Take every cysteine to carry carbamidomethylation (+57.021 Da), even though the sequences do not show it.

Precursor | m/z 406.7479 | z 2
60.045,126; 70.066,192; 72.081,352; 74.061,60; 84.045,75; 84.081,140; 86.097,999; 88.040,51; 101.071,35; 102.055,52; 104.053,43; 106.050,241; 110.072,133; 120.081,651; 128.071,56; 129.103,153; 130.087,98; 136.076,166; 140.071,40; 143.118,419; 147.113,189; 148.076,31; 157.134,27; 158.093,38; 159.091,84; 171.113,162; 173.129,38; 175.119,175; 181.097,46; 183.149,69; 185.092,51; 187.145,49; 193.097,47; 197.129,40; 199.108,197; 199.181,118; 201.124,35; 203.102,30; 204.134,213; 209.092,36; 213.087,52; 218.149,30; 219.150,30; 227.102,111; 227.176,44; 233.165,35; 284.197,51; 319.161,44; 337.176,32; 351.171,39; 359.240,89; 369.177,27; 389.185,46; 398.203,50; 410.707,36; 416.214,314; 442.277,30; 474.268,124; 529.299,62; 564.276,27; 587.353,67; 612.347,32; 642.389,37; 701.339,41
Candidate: GLLLPN[Deamidated]GK
Estimated probability: 0.99
Modifications: deamidation on N6 | Chemical formula: C37H65N9O11 | Calculated mass: 811.4804 Da | Mass error: +1.1 ppm | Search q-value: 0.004 | Measured neutral mass: 811.481 Da | Residues whose order the peaks leave open: G1-L2
Labelled peaks: 70.066 immonium P | 84.081 immonium K-NH3 | 86.097 immonium L/I | 129.103 y1-H2O | 130.087 y1-NH3 | 143.118 a2 | 147.113 y1 | 171.113 b2 | 204.134 y2 | 284.197 b3 | 319.161 y3 | 398.203 y4-H2O | 416.214 y4 | 529.299 y5

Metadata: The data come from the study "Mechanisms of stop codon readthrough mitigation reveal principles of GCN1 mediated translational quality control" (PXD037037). The study covers Caenorhabditis elegans and Homo sapiens. The protease here was trypsin. Instrument and fragmentation method: Q Exactive HF, HCD.